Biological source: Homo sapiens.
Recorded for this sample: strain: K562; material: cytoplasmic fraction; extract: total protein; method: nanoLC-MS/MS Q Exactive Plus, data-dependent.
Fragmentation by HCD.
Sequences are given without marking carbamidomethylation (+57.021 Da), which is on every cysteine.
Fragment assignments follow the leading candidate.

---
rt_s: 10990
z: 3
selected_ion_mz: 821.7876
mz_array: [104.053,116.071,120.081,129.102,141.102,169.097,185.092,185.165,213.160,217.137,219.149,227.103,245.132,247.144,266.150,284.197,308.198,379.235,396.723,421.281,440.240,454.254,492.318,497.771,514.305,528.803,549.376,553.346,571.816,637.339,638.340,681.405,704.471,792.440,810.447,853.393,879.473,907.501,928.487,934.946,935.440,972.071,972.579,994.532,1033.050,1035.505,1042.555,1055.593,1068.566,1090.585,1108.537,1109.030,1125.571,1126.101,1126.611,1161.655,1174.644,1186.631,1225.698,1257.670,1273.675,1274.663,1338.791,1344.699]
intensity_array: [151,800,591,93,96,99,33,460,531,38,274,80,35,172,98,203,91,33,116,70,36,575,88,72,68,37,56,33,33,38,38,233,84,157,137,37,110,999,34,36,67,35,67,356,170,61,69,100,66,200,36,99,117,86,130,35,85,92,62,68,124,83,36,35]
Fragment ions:
m/z 116.071: y(1) +P
m/z 553.346: y(5)
m/z 681.405: y(7) +GA
m/z 810.447: y(8) +E
m/z 907.501: y(9) +P
m/z 454.254: y(9)²⁺
m/z 994.532: y(10) +S
m/z 497.771: y(10)²⁺
m/z 1125.571: y(11) +M
m/z 1090.585: y(20)²⁺
m/z 1126.101: y(21)²⁺ +A
m/z 213.160: b(2) +VI
m/z 284.197: b(3) +A
m/z 704.471: b(7)
m/z 1225.698: b(11)
m/z 1338.791: b(12) +L
m/z 1174.644: b(22)²⁺
m/z 308.198: y(3)-H2O
m/z 379.235: y(4)-H2O
m/z 792.440: y(8)-H2O
m/z 396.723: y(8)-H2O²⁺
m/z 1108.537: y(11)-NH3
m/z 1033.050: y(19)-H2O²⁺
m/z 185.165: a(2)
m/z 141.102: internal-AP-CO
m/z 169.097: internal-AP
m/z 185.092: internal-SP
m/z 217.137: internal-ML-CO
m/z 227.103: internal-PE
m/z 245.132: internal-ML
m/z 266.150: internal-APP
m/z 421.281: internal-PPLI
m/z 549.376: internal-PPLIK
m/z 104.053: immonium M
m/z 120.081: immonium F
m/z 1126.611: y(21)²⁺ iso1
Putative IDs: {"VIAPPLIKFDMLMSPEGARAPLP": "99%"}
PTMs: none
Formula: C114H187N27O29S2
Monoisotopic mass: 2462.3429 Da
Precursor error: -0.8 ppm
Bonds covered: 11 of 22
Residues whose order the peaks leave open: V1-I2, P4-I7, K8-M11, G17-A18, R19-L22